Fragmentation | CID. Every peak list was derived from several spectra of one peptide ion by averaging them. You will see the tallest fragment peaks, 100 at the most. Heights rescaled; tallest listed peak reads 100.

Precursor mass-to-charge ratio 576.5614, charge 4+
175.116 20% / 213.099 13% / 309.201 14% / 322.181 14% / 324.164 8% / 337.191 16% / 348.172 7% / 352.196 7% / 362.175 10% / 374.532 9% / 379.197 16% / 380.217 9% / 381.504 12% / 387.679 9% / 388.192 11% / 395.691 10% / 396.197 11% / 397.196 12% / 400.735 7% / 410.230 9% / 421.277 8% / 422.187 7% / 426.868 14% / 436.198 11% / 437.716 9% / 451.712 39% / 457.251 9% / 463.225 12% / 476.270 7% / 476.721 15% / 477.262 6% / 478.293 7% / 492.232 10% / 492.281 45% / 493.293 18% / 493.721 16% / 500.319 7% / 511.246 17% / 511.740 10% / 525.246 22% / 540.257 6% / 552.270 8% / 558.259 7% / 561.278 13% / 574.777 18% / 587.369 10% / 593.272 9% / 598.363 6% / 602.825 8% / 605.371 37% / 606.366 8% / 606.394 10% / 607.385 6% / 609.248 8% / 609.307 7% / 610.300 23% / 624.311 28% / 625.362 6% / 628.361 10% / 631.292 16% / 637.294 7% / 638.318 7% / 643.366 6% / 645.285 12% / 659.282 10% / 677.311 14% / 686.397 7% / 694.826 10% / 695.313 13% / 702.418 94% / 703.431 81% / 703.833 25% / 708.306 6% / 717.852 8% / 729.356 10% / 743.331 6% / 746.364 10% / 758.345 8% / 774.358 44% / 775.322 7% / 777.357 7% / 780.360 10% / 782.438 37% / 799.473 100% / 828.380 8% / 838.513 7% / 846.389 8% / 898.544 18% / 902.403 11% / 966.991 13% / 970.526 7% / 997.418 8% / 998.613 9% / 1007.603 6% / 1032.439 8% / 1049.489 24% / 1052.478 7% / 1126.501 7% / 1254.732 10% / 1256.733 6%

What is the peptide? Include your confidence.
WAPPGTHFHQFVVPPIIGFR - almost certain, 99%

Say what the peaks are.
ion	m/z
y1	175.116
y2	322.181
y3	379.197
y4	492.281
y5	605.371
y6	702.418
y7	799.473
y8	898.544
b6	610.300
b11^3	436.198
y3-NH3	362.175
y7-NH3	782.438
y11-NH3^2	628.361
b7-H2O	729.356
b11-NH3^2	645.285
b12-NH3^2	694.826
int. PPII	421.277
int. HFH	422.187
int. PPIIG	478.293
int. PPIIGF	625.362
int. PPGTHF	637.294
int. PGTHFH	677.311
y5+i	606.366
y6+i	703.431

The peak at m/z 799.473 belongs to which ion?
m/z 799.473 is assigned as y7, that is, the last 7 residues (PPIIGFR), charge 1+.

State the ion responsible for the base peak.
The peak at m/z 799.473 belongs to y7, i.e. the last 7 residues (PPIIGFR), charge 1+.

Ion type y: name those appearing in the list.
y1, y2, y3, y4, y5, y6, y7 and y8.

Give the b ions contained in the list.
b6 and b11.